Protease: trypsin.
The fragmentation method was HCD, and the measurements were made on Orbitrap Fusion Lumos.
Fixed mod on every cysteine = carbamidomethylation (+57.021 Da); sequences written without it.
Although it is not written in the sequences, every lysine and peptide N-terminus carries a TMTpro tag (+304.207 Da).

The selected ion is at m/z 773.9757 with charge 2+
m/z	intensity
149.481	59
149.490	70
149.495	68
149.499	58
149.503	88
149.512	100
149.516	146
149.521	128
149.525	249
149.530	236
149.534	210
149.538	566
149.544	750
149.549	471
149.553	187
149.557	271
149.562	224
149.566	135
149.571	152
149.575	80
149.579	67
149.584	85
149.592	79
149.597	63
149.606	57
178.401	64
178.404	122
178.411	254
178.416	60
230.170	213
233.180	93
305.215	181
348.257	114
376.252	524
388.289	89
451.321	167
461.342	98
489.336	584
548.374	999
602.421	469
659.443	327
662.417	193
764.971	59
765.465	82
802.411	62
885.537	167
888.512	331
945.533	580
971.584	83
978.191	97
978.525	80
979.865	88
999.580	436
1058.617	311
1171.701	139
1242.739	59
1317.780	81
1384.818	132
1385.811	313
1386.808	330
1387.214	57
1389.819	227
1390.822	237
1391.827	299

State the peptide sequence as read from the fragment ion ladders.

For the precursor at m/z 773.9757 in charge state 2+, the neutral mass is 1545.937 Da.

y series, reading in from the C-terminus, initial value water plus a proton (19.018):
y1 451.321: +432.303 = K(+304.21)
y2 548.374: +97.053 = P
y3 662.417: +114.043 = N
y5 888.512: +226.095 = a gap that fits E + P (order open)
y6 945.533: +57.021 = G
y7 1058.617: +113.084 = L/I
y8 1171.701: +113.084 = L/I
Remainder from the last y ion to MH+: 375.24 = A with the terminal +304.21

Series: b; read from: N-terminus; start: a proton (1.007):
b1 376.252: +375.245 = A with the terminal +304.21
b2 489.336: +113.084 = L/I
b3 602.421: +113.085 = L/I
b4 659.443: +57.022 = G
b6 885.537: +226.094 = a gap that fits E + P (order open)
b7 999.580: +114.043 = N
Interval from the last b ion to the full peptide (MH+ less H2O): 529.35 = a gap that fits K(+304.21) + P (order open)

That gives ALLG<gap 226.094>NPK; these steps do not settle the rest. Any L could be I.

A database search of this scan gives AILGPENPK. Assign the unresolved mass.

PE accounts for the 226.094 gap (calc. 226.095).
Total: 1545.938 Da calculated, 1545.937 Da from the precursor.

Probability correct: 0.99
Ions assigned: 305.215 -> whole tag, 348.257 -> a1, 376.252 -> b1, 451.321 -> y1, 461.342 -> a2, 489.336 -> b2, 548.374 -> y2, 602.421 -> b3, 659.443 -> b4, 662.417 -> y3, 764.971 -> parent-H2O²⁺, 765.465 -> parent-NH3²⁺, 885.537 -> b6, 888.512 -> y5, 945.533 -> y6, 971.584 -> a7, 999.580 -> b7, 1058.617 -> y7, 1171.701 -> y8